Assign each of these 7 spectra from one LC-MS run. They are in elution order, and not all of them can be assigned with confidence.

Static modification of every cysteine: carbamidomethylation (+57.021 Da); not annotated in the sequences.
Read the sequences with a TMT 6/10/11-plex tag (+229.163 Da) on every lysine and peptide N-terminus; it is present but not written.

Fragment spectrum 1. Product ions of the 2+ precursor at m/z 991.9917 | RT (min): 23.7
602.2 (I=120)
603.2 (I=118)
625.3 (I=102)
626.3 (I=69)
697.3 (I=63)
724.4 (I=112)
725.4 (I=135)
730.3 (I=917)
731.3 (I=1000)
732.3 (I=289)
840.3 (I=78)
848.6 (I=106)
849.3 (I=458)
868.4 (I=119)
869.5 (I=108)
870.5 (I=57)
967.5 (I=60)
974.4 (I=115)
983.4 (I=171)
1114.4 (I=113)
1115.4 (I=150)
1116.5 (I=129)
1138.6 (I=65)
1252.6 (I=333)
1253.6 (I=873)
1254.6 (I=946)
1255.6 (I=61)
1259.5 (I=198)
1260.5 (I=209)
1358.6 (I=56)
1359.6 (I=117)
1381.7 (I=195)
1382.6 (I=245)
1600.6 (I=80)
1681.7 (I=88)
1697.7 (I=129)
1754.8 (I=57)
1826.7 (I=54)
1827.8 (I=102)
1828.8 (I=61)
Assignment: unidentified
Measured neutral mass: 1981.969 Da

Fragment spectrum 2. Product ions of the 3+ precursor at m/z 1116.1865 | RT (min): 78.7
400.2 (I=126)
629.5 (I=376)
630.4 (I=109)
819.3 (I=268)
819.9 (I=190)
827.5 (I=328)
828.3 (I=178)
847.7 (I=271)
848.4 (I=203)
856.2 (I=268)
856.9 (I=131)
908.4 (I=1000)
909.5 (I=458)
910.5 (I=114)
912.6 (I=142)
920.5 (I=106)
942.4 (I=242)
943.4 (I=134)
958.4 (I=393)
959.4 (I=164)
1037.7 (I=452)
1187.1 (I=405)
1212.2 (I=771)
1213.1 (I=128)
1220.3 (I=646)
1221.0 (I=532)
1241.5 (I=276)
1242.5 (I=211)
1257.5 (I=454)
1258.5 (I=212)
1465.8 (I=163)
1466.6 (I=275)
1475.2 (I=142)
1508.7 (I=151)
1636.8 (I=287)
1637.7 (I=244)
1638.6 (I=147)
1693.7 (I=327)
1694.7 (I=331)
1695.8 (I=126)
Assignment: no peptide assigned
Measured neutral mass: 3345.538 Da

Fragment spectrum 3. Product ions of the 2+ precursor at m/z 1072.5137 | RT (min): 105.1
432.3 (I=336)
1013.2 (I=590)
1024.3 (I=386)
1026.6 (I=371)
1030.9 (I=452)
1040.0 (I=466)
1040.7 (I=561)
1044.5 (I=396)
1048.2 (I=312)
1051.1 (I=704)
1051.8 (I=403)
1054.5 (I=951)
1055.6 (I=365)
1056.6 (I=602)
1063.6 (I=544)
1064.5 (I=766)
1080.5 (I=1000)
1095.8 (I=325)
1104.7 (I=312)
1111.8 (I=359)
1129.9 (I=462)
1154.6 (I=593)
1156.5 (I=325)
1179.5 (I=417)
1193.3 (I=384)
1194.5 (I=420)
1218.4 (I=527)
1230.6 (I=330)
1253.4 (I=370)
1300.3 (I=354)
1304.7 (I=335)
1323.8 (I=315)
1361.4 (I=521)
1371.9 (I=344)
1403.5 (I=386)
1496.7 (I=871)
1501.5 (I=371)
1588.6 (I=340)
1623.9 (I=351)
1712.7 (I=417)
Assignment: SDSEGPYDFGGVLTNSNR
Confidence in the match: 0.50
Measured neutral mass: 2143.013 Da
What each peak is: 1064.5 y_10 | 1179.5 y_11 | 1496.7 y_14 | 1712.7 y_16 | 432.3 b_2 | 1080.5 b_8 | 1063.6 precursor-H2O 2+

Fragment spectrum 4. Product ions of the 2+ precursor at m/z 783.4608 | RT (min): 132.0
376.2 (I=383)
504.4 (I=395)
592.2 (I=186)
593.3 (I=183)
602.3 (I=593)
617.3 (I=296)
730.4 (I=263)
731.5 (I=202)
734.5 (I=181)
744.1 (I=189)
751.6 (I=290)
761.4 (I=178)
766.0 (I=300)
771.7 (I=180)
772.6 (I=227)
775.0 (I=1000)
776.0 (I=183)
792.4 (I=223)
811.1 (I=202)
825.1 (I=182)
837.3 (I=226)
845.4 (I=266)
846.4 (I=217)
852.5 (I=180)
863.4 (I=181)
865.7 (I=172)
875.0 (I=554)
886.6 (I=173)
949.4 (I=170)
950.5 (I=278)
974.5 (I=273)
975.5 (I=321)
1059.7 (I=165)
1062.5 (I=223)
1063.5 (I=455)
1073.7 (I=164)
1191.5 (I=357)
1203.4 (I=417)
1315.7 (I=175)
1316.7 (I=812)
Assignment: YLWEQLQK
Confidence in the match: 0.30
Measured neutral mass: 1564.907 Da
What each peak is: 376.2 y_1 | 504.4 y_2 | 617.3 y_3 | 949.4 b_5 | 1062.5 b_6

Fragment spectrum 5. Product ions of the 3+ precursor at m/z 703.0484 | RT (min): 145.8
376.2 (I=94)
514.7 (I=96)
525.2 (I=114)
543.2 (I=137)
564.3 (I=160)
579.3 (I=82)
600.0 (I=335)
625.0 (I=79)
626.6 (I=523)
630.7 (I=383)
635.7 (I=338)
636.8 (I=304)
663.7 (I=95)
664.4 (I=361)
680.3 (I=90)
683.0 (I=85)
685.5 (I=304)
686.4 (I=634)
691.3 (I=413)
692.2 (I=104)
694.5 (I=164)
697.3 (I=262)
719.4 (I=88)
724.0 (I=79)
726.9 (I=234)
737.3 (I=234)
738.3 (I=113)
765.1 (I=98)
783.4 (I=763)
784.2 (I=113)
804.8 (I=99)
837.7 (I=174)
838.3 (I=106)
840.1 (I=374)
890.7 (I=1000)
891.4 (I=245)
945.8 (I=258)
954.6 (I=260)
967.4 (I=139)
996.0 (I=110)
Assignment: LQEVEAEVAATGTYQLR
Confidence in the match: 0.90
Modified residues: only the fixed ones
Theoretical neutral mass: 2106.1160 Da
Explained intensity: 35%
Source protein: Nitric oxide synthase 3 (NOS3, P29474)
Measured neutral mass: 2106.123 Da
Order not fixed by the main ion series: L1-V8, Y14-L16
What each peak is: 579.3 y_4 | 680.3 y_5 | 737.3 y_6 | 838.3 y_7 | 564.3 b_8 2+ | 600.0 b_9 2+ | 635.7 b_10 2+ | 686.4 b_11 2+ | 765.1 b_13 2+ | 967.4 b_16 2+ | 719.4 y_6-H2O | 626.6 b_10-H2O 2+ | 837.7 b_14-H2O 2+ | 697.3 precursor-H2O 3+ | 738.3 y_6 13C

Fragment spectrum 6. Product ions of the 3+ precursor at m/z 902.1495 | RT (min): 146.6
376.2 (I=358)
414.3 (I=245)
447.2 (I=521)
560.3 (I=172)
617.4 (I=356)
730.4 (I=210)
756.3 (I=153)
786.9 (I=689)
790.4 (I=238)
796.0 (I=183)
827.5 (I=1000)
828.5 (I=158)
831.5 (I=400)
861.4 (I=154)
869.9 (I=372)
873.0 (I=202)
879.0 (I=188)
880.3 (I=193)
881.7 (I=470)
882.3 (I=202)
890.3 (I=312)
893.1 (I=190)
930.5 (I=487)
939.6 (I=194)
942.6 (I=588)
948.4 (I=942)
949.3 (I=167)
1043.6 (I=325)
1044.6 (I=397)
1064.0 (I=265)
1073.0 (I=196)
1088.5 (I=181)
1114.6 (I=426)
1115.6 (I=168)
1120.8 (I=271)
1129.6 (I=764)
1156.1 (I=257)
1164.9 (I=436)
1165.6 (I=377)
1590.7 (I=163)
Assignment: DSSSLAGTPSDETLATDPLGLAK
Confidence in the match: 0.99
Modified residues: only the fixed ones
Theoretical neutral mass: 2703.4220 Da
Explained intensity: 84%
Source protein: Liprin-alpha-3 (PPFIA3, O75145)
Measured neutral mass: 2703.427 Da
Order not fixed by the main ion series: D1-A6, G7-T8, P9-S10, D11-L14
What each peak is: 376.2 y_1 | 447.2 y_2 | 560.3 y_3 | 617.4 y_4 | 730.4 y_5 | 827.5 y_6 | 414.3 y_6 2+ | 942.6 y_7 | 1043.6 y_8 | 1114.6 y_9 | 786.9 y_13 2+ | 879.0 y_15 2+ | 790.4 b_6 | 948.4 b_8 | 1590.7 b_14 | 796.0 b_14 2+ | 831.5 b_15 2+ | 881.7 b_16 2+ | 939.6 b_17 2+ | 1044.6 b_19 2+ | 1073.0 b_20 2+ | 1129.6 b_21 2+ | 1164.9 b_22 2+ | 873.0 b_16-H2O 2+ | 1064.0 b_20-H2O 2+ | 1120.8 b_21-H2O 2+ | 1156.1 b_22-H2O 2+ | 930.5 b_17-H2O 2+ or b_8-H2O | 828.5 y_6 13C | 949.3 b_8 13C | 1115.6 y_9 13C

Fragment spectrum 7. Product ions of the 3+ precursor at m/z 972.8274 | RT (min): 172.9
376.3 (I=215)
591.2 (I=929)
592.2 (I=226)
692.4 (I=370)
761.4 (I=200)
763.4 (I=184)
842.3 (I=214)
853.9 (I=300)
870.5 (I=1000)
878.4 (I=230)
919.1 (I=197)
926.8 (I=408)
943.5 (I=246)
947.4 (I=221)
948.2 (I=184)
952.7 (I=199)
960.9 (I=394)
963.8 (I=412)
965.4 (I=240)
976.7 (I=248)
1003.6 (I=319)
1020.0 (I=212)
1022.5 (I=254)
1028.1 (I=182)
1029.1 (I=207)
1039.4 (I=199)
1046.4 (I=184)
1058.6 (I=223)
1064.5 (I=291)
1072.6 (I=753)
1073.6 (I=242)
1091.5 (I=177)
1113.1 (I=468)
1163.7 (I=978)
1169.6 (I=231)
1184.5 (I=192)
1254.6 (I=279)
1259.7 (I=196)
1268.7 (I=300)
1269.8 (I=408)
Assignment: AEIVTEAEPEVDNLLVSDATPDGFR
Confidence in the match: 0.90
Modified residues: only the fixed ones
Theoretical neutral mass: 2915.4603 Da
Explained intensity: 61%
Source protein: Tenascin (TNC, P24821)
Measured neutral mass: 2915.460 Da
Order not fixed by the main ion series: A1-A7, E10-L14, P21-D22, G23-R25
What each peak is: 591.2 y_5 | 692.4 y_6 | 763.4 y_7 | 878.4 y_8 | 965.4 y_9 | 1064.5 y_10 | 943.5 b_7 | 1072.6 b_8 | 1169.6 b_9 | 870.5 b_14 2+ | 926.8 b_15 2+ | 976.7 b_16 2+ | 1020.0 b_17 2+ | 1113.1 b_19 2+ | 1163.7 b_20 2+ | 1269.8 b_22 2+ | 947.4 y_9-H2O | 592.2 y_5 13C | 1073.6 b_8 13C

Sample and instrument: Organism: Homo sapiens. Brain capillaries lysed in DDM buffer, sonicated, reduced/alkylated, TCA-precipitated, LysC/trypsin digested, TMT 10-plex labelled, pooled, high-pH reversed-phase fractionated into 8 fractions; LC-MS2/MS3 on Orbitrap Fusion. For digestion, trypsin was used. Instrument: Orbitrap Fusion (fragmentation by CID). The fragment scans are low resolution (about ±0.5 m/z).